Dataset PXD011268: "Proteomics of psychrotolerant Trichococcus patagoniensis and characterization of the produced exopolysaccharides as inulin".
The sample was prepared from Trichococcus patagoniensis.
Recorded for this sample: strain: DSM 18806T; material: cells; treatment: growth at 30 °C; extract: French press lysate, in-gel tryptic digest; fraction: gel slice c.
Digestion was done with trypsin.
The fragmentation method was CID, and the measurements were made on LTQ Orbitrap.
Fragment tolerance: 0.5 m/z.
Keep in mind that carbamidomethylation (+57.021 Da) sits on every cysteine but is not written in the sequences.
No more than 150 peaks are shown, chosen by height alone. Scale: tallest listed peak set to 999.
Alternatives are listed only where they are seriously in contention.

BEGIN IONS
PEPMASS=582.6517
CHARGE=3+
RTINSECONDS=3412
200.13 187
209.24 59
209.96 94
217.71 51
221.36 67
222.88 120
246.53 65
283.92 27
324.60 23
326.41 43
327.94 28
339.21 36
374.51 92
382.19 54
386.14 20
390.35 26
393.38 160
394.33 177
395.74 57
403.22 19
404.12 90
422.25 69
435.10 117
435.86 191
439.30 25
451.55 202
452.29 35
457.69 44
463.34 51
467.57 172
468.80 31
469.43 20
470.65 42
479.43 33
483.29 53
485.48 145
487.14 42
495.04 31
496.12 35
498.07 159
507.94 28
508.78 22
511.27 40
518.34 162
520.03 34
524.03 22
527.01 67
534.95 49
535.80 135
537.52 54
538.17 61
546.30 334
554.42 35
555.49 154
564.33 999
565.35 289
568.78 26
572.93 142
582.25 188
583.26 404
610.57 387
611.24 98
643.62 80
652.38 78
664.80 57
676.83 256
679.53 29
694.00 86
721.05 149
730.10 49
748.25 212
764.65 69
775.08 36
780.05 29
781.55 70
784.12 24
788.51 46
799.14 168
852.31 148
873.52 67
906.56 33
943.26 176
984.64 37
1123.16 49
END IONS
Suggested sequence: DAYDLVAPILEQISAK
Probability: 90%
Chemical formula: C79H128N18O26 | Calculated mass: 1744.9247 Da | Share of listed intensity explained: 12% | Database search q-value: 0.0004 | Source protein: 6-phosphogluconate dehydrogenase, decarboxylating (C8U37_10721, A0A2T5ILF1) | Observed mass: 1744.933 Da
Fragment ions: y5 at 546.30, y7 +LE at 788.51, y8++ +I at 451.55, b7 at 748.25, b12++ at 664.80, y2-H2O at 200.13